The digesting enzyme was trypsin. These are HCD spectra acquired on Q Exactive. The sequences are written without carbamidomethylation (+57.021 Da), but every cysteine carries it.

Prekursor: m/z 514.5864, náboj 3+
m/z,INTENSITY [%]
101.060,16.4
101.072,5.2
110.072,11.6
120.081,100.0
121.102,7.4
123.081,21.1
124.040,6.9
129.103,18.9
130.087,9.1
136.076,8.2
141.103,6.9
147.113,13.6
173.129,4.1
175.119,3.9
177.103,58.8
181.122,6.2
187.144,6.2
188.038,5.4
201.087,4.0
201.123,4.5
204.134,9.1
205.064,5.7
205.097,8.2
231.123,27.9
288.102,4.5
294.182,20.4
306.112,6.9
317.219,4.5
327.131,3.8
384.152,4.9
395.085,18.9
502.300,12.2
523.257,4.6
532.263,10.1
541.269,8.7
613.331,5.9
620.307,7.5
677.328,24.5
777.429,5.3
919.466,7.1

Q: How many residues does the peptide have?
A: Length: 13 residues.

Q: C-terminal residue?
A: It is lysine (K).

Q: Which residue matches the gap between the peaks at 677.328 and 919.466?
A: The difference is 242.138, which corresponds to lysine (K) with a diglycine remnant of ubiquitin, residue mass 242.138.

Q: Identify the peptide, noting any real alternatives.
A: GFGM(ox)TLK(gg)GPNDFK 0.99

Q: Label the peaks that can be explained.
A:
ion	m/z
F immonium	120.081
y1-H2O	129.103
y1-NH3	130.087
y1	147.113
a2	177.103
int GM(ox)	205.064
b2	205.097
int GM(ox)T-H2O	288.102
y2	294.182
int GM(ox)T	306.112
int PND	327.131
int GPND	384.152
y4	523.257
y5	620.307
y6	677.328
y7	919.466

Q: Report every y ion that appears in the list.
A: y1, y2, y4, y5, y6 and y7.

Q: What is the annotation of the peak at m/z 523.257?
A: m/z 523.257 corresponds to y4, i.e. the last 4 residues (NDFK), charge 1+.

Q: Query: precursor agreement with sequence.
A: By calculation the m/z is 514.5854, which means an error of +1.9 ppm.